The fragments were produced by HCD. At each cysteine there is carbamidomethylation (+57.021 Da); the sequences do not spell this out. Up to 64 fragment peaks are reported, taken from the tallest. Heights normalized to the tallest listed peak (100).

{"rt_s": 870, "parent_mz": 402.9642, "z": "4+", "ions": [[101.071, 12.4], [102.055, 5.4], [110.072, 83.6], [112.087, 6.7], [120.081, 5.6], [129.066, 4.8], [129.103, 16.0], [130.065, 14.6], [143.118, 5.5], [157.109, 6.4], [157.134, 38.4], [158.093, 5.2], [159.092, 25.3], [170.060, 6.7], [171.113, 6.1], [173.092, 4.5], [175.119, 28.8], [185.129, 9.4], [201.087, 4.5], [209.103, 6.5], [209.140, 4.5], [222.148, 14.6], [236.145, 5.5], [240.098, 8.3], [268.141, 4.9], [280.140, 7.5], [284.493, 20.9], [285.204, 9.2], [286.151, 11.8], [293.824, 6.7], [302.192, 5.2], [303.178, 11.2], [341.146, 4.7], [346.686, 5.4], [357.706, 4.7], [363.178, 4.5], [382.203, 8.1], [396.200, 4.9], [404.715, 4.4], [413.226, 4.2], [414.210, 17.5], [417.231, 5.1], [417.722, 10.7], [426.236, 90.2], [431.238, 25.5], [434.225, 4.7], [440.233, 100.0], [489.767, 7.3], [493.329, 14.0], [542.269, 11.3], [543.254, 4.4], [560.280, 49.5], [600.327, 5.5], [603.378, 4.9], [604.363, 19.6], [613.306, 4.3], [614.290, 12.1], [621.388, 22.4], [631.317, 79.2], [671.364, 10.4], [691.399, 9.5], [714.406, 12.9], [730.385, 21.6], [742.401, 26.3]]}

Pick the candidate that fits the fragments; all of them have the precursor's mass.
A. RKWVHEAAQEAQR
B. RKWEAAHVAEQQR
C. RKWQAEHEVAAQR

It's B: RKWEAAHVAEQQR. Match counts for b and y ions: 6 for A, 15 for B and 4 for C.

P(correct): 99%
Matched peaks: 440.233 (b7++), 110.072 (Imm-H), 631.317 (y5), 560.280 (y4), 175.119 (y1), 742.401 (b6), 431.238 (y3), 159.092 (Imm-W), 730.385 (y6), 414.210 (y3-NH3), 714.406 (a6), 101.071 (Imm-Q), 614.290 (y5-NH3), 286.151 (y2-NH3), 542.269 (y4-H2O), 303.178 (y2), 671.364 (b5), 285.204 (b2), 280.140 (int. AAH), 489.767 (b8++), 293.824 (b7+++), 112.087 (Imm-R-NH3), 209.103 (int. AH), 157.109 (y1-H2O), 171.113 (int. VA), 600.327 (b4), 143.118 (int. VA-CO), 236.145 (b3++), 102.055 (Imm-E), 158.093 (y1-NH3), 434.225 (y7++), 201.087 (int. EA), 173.092 (int. EA-CO), 543.254 (y4-NH3), 613.306 (y5-H2O), 413.226 (y3-H2O)